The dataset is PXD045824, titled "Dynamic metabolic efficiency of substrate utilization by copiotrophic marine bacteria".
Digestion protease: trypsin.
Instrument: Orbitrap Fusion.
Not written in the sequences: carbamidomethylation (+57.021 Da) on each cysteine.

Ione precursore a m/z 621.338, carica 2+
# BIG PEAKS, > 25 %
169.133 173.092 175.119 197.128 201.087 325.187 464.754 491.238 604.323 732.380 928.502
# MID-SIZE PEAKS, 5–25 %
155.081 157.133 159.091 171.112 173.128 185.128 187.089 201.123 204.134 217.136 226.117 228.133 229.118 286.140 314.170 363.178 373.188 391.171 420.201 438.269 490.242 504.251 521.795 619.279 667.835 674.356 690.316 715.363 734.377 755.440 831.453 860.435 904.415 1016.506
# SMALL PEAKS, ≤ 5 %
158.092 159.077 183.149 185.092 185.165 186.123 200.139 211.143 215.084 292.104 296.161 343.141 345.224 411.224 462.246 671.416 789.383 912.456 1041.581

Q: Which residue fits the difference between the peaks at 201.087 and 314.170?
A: The match is leucine or isoleucine (L/I): gap 113.083, residue mass 113.084.

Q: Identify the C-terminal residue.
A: Arginine, R.

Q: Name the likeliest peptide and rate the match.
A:
1) AEIPVQLAGGMR (99%)

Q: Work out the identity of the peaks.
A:
  157.133 internal LA-CO
  158.092 y1-NH3
  169.133 internal PV-CO
  173.092 a2
  175.119 y1
  183.149 internal IP-CO
  185.128 internal LA
  197.128 internal PV
  200.139 internal VQ-CO
  201.087 b2
  211.143 internal IP
  228.133 internal VQ
  296.161 b3-H2O
  314.170 b3
  325.187 internal PVQ
  363.178 y3
  411.224 b4
  420.201 y4
  438.269 internal IPVQ
  464.754 y9++
  491.238 y5
  604.323 y6
  732.380 y7
  831.453 y8
  928.502 y9
  1041.581 y10